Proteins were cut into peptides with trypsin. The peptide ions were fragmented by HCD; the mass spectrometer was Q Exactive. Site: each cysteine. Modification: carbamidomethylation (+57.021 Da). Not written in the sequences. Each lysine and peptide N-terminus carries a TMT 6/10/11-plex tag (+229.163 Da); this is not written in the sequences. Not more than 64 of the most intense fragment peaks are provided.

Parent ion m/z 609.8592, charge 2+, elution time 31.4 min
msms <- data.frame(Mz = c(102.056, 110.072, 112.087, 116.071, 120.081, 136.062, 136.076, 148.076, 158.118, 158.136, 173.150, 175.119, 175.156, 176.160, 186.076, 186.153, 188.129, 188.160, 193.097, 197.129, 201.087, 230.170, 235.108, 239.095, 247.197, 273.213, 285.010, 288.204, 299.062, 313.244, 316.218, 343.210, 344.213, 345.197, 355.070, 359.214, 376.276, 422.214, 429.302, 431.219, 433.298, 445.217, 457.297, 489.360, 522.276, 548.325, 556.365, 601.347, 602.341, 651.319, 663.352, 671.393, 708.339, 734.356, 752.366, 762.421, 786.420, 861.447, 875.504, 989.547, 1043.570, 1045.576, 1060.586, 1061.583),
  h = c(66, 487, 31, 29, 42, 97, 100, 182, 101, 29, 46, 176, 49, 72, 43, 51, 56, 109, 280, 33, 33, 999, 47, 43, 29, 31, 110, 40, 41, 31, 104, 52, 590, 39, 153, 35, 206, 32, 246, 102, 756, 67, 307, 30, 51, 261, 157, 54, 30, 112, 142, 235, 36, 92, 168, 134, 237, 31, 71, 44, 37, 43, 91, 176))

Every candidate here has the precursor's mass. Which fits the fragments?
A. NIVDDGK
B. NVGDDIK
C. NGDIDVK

A (NIVDDGK).

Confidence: confident
What each peak is: {"230.170": "cleaved tag", "316.218": "a(1)", "344.213": "b(1)", "376.276": "y(1)", "429.302": "a(2)", "433.298": "y(2)", "457.297": "b(2)", "548.325": "y(3)", "556.365": "b(3)", "601.347": "p-NH3++", "663.352": "y(4)", "671.393": "b(4)", "762.421": "y(5)", "786.420": "b(5)", "875.504": "y(6)"}